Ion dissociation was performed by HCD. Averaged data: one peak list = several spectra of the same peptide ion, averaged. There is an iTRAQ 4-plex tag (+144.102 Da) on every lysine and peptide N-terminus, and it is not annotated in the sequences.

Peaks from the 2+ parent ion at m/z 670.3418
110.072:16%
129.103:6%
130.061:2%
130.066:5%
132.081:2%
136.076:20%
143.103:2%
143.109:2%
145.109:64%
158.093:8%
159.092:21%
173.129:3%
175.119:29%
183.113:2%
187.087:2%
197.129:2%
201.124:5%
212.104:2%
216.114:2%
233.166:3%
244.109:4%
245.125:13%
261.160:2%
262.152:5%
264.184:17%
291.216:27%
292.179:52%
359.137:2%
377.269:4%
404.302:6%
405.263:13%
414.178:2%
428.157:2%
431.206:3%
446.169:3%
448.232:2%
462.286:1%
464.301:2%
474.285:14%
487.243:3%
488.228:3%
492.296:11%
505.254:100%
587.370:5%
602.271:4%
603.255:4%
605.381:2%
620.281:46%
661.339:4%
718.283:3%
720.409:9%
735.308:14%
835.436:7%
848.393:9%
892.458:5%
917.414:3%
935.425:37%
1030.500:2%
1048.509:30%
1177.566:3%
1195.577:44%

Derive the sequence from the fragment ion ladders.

In neutral form, the 2+ precursor at m/z 670.3418 has a mass of 1338.669 Da.

In the y series, reading runs from the C-terminus and begins at water plus a proton (19.018):
y1 175.119: +156.101 = R
y2 262.152: +87.033 = S
y3 448.232: +186.080 = W
y4 505.254: +57.022 = G
y5 620.281: +115.027 = D
y6 735.308: +115.027 = D
y7 848.393: +113.085 = L/I
y8 935.425: +87.032 = S
y9 1048.509: +113.084 = L/I
What remains between the final y ion and the whole peptide (MH+)? 291.17 = F with the terminal +144.10

b series, read from the N-terminus, starting from a proton (1.007):
b1 292.179: +291.172 = F with the terminal +144.10
b2 405.263: +113.084 = L/I
b3 492.296: +87.033 = S
b4 605.381: +113.085 = L/I
b5 720.409: +115.028 = D
b6 835.436: +115.027 = D
b7 892.458: +57.022 = G
Difference between MH+ less water and the last b ion: 429.21 = a gap, not read here

Assigned peptide FISLDDGWSR, theoretical mass 1338.669 Da. The steps do not tell L from I, so the letters chosen there are not shown by the ladders.

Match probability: 99%
Peak annotations: 145.109 cleaved tag | 158.093 y1-NH3+ | 159.092 Imm-W | 173.129 int IS-CO | 175.119 y1+ | 183.113 int IS-H2O | 201.124 int IS | 216.114 int GW-CO | 244.109 int GW | 245.125 y2-NH3+ | 262.152 y2+ | 264.184 a1+ | 292.179 b1+ | 359.137 int DGW | 377.269 a2+ | 405.263 b2+ | 431.206 y3-NH3+ | 446.169 int DGWS | 448.232 y3+ | 464.301 a3+ | 474.285 b3-H2O+ | 487.243 y4-H2O+ | 488.228 y4-NH3+ | 492.296 b3+ | 505.254 y4+ | 587.370 b4-H2O+ | 602.271 y5-H2O+ | 603.255 y5-NH3+ | 605.381 b4+ | 620.281 y5+ | 661.339 precursor-H2O++ | 718.283 y6-NH3+ | 720.409 b5+ | 735.308 y6+ | 835.436 b6+ | 848.393 y7+ | 892.458 b7+ | 917.414 y8-H2O+ | 935.425 y8+ | 1030.500 y9-H2O+ | 1048.509 y9+